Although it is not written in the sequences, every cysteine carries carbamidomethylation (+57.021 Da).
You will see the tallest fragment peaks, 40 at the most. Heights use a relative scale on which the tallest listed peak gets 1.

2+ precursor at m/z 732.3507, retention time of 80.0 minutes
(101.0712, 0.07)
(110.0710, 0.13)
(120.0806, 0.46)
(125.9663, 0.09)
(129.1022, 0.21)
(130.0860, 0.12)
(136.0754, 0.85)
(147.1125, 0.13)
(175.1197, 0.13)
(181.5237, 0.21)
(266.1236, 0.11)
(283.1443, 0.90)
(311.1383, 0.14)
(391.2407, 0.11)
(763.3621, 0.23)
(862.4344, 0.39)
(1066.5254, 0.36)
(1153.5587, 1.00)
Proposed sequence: YFSGFVNEEMLK
ID confidence: high, 99%
Other contenders: none found
Modified residues: none
Formula: C68H98N14O20S
Error: +4.5 ppm
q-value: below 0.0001
Taxon: Toxoplasma gondii
Measured neutral mass: 1462.687 Da
Fragment ions: immonium F = 120.08 | y1-H2O = 129.10 | y1-NH3 = 130.09 | immonium Y = 136.08 | y1 = 147.11 | a2 = 283.14 | b2 = 311.14 | y3 = 391.24 | y6 = 763.36 | y7 = 862.43 | y9 = 1066.53 | y10 = 1153.56

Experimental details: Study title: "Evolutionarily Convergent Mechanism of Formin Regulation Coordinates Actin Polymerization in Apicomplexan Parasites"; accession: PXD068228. Species: Toxoplasma gondii ME49. Recorded for this sample: strain: ME49; extract: in-gel tryptic digest. Cleaved with trypsin. These spectra were measured on Orbitrap Eclipse.